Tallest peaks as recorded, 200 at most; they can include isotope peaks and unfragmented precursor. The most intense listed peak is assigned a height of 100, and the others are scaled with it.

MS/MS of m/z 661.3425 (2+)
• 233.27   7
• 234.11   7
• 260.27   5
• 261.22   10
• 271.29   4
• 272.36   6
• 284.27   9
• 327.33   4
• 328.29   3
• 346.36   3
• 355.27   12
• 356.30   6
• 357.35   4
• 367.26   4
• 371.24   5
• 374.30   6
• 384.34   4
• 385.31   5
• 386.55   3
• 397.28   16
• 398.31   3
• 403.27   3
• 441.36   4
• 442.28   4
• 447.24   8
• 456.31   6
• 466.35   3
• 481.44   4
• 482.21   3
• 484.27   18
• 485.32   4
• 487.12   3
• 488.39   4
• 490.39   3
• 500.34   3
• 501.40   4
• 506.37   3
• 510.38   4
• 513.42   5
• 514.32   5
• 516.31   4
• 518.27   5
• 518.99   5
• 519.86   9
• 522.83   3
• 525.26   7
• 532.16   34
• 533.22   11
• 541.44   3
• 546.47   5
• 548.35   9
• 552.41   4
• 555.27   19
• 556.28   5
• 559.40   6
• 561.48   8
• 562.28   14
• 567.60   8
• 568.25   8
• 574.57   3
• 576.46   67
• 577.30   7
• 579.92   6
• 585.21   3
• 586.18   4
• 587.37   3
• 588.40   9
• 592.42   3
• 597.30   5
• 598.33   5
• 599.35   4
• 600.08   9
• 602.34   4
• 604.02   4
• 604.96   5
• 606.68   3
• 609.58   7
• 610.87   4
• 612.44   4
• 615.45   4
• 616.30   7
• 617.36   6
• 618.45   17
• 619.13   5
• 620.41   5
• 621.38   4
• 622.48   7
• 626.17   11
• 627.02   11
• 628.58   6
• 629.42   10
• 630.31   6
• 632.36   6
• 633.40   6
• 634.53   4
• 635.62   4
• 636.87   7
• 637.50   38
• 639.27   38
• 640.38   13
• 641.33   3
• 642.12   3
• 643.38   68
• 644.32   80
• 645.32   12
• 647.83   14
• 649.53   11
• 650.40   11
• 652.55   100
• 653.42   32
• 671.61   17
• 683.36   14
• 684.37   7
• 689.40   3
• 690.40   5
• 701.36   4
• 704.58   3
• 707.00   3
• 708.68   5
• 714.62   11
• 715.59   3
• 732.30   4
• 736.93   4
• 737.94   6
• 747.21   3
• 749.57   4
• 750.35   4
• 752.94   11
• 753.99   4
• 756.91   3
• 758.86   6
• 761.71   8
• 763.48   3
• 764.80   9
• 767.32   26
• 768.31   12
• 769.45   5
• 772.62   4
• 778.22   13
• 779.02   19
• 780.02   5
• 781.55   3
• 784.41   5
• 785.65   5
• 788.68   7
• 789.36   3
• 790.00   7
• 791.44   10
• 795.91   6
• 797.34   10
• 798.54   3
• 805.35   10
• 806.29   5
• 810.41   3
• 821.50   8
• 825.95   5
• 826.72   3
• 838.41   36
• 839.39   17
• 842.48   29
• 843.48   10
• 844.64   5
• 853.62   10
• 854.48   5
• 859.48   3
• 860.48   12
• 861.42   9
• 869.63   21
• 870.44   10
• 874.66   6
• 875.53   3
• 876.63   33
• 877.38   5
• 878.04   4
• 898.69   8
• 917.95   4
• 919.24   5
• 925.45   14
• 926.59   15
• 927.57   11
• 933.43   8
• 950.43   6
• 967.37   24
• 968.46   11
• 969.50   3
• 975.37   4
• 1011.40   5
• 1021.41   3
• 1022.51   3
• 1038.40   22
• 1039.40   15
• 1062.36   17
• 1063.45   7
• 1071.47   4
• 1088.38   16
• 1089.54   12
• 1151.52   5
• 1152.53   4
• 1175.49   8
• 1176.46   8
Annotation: y2 +SK 234.11; y3 +Y 397.28; y4 +Q 525.26; y5 +N 639.27; y6 +Q 767.32; y7 +A 838.41; y8 +E 967.37; y9 +A 1038.40; y9^2 519.86; y10 +I 1151.52; y10^2 576.46; b3 +AVI 284.27; b4 +A 355.27; b5 +E 484.27; b6 +A 555.27; b7 +Q 683.36; b8 +N 797.34; b9 +Q 925.45; b11 +YS 1175.49; b10-17 1071.47; precursor-18^2 652.55; y3 M+1 398.31; b5 M+1 485.32; b6 M+1 556.28; y5 M+1 640.38; b7 M+1 684.37; y6 M+1 768.31; b8 M+1 798.54; y7 M+1 839.39; y8 M+1 968.46; y9 M+1 1039.40; y10 M+1 1152.53
First choice: AVIAEAQNQYSK [99%]
Formula: C57H92N16O20 | Precursor mass error: +2.3 ppm | Matched intensity: 30% | Cleavages seen: 10 of 11 | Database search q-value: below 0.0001 | Order not shown by the fragments: A1-V2

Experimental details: Taxon: Magallana gigas. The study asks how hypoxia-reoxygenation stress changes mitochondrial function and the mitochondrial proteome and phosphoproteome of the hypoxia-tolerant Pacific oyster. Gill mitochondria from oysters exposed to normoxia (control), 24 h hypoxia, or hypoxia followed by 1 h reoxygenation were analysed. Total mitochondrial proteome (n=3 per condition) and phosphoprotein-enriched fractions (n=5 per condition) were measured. Sample conditions: material: gill mitochondria; extract: phosphoprotein-enriched mitochondrial proteins. Digestion: trypsin. Fragment m/z values are accurate only to about 0.5.